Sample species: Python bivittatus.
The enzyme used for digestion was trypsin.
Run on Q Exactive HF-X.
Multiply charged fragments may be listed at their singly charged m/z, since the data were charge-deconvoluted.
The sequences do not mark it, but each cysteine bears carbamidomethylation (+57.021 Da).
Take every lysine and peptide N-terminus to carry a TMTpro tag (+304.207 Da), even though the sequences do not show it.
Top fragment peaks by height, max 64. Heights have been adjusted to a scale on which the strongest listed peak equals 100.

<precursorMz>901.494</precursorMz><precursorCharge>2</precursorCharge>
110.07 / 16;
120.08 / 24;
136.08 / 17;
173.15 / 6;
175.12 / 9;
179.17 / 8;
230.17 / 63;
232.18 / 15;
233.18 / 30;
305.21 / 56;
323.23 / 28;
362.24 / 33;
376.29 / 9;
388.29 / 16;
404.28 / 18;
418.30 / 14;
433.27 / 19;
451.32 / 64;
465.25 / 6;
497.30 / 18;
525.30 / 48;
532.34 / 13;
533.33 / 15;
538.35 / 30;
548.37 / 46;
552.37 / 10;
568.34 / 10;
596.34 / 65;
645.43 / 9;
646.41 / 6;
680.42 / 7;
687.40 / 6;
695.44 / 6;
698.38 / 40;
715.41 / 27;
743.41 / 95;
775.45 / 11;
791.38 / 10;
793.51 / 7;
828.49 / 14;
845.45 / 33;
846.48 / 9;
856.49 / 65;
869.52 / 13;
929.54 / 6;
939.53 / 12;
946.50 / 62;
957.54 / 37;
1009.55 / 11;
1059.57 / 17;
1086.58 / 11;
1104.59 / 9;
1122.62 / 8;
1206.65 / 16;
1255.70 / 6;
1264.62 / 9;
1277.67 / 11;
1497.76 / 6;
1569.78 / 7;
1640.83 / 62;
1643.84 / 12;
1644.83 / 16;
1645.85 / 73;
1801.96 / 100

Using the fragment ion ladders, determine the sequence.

In neutral form, the 2+ precursor at m/z 901.494 has a mass of 1800.973 Da.

y ladder from the C-terminus, baseline water + proton = 19.018:
y1 451.32: +432.30 = K(+304.21)
y2 538.35: +87.03 = S
y3 698.38: +160.03 = C(+57.02)
y4 845.45: +147.07 = F
y5 946.50: +101.05 = T
y7 1206.65: +260.15 = a gap that could be F + L/I
Last y ion to MH+: 595.33 = a gap that could be Q + Y, after taking off the terminal +304.21

b series from the N-terminal end, starting value H+ (1.007):
b1 362.24: +361.23 = G with the terminal +304.21
b2 525.30: +163.06 = Y
b3 596.34: +71.04 = A
b4 743.41: +147.07 = F
b5 856.49: +113.08 = L/I
b6 957.54: +101.05 = T

matched_peptide = GYAFITFCSK; calculated_mass = 1800.973 Da. Caveat: nothing in these steps tells L from I.

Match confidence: almost certain, 99%
Annotated peaks: y1+ at 451.32 | y2+ at 538.35 | y3+ at 698.38 | y4+ at 845.45 | y5+ at 946.50 | y7+ at 1206.65 | b1+ at 362.24 | b2+ at 525.30 | b3+ at 596.34 | b4+ at 743.41 | b5+ at 856.49 | b6+ at 957.54 | b6-H2O+ at 939.53 | a2+ at 497.30 | a3+ at 568.34 | a4+ at 715.41 | a5+ at 828.49 | a6+ at 929.54 | imm(F) at 120.08 | imm(Y) at 136.08 | tag ion at 305.21